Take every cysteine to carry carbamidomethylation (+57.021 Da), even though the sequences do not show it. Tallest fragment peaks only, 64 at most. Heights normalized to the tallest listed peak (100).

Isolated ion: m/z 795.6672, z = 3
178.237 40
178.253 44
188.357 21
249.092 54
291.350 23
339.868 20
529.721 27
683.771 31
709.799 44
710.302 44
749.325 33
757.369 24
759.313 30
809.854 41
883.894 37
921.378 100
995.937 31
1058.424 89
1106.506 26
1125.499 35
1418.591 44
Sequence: M(+15.99)TENQFTVSCLHGDMDQAER
ID confidence: high
Mods: oxidation on M1 | Elemental formula: C95H149N29O37S3 | Protein: Eukaryotic initiation factor 4A (inf-1, P27639) | Location: 288-307 | Neutral mass: 2383.980 Da | Residues whose order the peaks leave open: M1-T2, E3-F6, S9-L11, G13-D14, M15-R20
Peak annotations:
749.325: y6
921.378: y8
1058.424: y9
529.721: y9(2+)
1418.591: y12
709.799: y12(2+)
759.313: y13(2+)
809.854: y14(2+)
249.092: b2
995.937: y17-NH3(2+)
710.302: y12(2+)+i

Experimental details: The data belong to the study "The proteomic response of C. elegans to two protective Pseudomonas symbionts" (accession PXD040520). Source organism: Caenorhabditis elegans. Conditions of this sample: material: whole body; genotype: wild type; treatment: Pseudomonas lurida MYb11; time: 12 h post L4 (young adult); medium: peptone-free medium plates. The protein sample was treated with trypsin for digestion. The measurements used Orbitrap Fusion Lumos as the mass spectrometer and HCD for fragmentation.